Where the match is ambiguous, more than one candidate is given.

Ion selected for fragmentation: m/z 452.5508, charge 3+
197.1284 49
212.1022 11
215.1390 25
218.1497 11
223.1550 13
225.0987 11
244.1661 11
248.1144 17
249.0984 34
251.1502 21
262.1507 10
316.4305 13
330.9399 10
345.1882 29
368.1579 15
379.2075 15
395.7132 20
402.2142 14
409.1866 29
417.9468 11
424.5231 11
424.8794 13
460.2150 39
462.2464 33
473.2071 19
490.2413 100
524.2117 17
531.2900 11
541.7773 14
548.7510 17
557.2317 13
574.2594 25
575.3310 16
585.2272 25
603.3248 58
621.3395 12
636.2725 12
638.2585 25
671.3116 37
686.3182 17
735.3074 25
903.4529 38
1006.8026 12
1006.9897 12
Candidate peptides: {"ELQHLPNDSM[Oxidation]R": 0.90}
Mods: oxidation on M10
Calculated mass: 1354.6299 Da
Precursor mass error: +0.5 ppm
Share of listed intensity explained: 52%
Backbone bonds with an ion: 4 of 10
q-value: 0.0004
Observed mass: 1354.631 Da
Order not shown by the fragments: E1-L5, S9-R11
Labelled peaks: y3 (409.1866) | y4 (524.2117) | y5 (638.2585) | y6 (735.3074) | y6++ (368.1579) | b5 (621.3395) | y3-CH4SO (345.1882) | y4-CH4SO (460.2150) | y5-CH4SO (574.2594) | y6-CH4SO (671.3116) | y9-NH3++ (548.7510) | b4-H2O (490.2413) | b5-H2O (603.3248) | a2 (215.1390) | internal LQH (379.2075) | internal HLPN (462.2464)

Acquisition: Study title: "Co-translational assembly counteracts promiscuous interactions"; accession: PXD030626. The specimen is from Saccharomyces cerevisiae. Sample conditions: material: affinity pull-down eluate. Protease for the digest: trypsin. The experiment used Orbitrap Fusion Lumos as its mass spectrometer. The peak lists were processed by MaxQuant, which moves fragments of known charge to their 1+ m/z.